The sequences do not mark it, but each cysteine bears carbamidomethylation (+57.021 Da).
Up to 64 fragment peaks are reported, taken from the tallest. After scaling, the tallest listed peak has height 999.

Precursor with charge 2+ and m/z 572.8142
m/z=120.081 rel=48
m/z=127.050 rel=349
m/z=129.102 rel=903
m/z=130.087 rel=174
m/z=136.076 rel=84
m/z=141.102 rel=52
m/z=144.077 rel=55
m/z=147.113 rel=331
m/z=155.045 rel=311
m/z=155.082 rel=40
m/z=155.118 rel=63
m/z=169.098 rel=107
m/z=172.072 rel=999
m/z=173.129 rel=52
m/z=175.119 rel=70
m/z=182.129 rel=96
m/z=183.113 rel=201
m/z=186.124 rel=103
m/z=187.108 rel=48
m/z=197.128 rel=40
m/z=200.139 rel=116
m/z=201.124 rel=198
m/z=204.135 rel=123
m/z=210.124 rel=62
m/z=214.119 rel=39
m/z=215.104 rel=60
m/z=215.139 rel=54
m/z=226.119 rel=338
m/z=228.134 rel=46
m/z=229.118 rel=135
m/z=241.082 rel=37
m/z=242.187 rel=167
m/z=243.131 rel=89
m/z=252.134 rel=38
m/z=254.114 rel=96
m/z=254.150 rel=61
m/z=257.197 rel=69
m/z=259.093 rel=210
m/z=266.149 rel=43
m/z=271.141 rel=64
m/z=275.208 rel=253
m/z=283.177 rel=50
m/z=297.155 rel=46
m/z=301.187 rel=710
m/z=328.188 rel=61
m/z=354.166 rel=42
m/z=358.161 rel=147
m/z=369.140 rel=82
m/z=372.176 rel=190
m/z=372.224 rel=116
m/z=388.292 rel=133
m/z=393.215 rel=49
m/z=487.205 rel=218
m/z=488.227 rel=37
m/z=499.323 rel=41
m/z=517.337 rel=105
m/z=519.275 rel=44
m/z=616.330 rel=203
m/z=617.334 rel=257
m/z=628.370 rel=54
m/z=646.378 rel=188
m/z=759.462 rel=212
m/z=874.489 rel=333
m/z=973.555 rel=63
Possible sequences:
- GNVDIEELKK (confidence 0.99)
Molecular formula: C49H85N13O18 | Theoretical neutral mass: 1143.6136 Da | Explained intensity: 52% | Backbone bonds with an ion: 8 of 9 | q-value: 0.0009 | Taxon: Treponema denticola | Order not fixed by the main ion series: G1-N2
Peaks accounted for: {"172.07": "b2", "129.10": "y1-H2O", "874.49": "y7", "147.11": "y1", "155.05": "b2-NH3", "275.21": "y2", "487.21": "internal DIEE", "759.46": "y6", "372.18": "internal IEE", "646.38": "y5", "130.09": "y1-NH3", "358.16": "internal DIE", "388.29": "y3", "517.34": "y4", "254.11": "b3-NH3", "369.14": "b4-NH3", "257.20": "y2-H2O", "271.14": "b3", "973.56": "y8", "328.19": "internal VDI", "144.08": "a2", "628.37": "y5-H2O", "354.17": "internal IEE-H2O", "499.32": "y4-H2O"}

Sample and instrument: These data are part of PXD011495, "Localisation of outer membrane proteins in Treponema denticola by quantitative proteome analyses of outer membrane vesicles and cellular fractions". The sample was prepared from Treponema denticola ATCC 35405. Sample conditions: strain: ATCC 35405. Cleaved with trypsin. The instrument was Q Exactive, and the fragmentation method was HCD.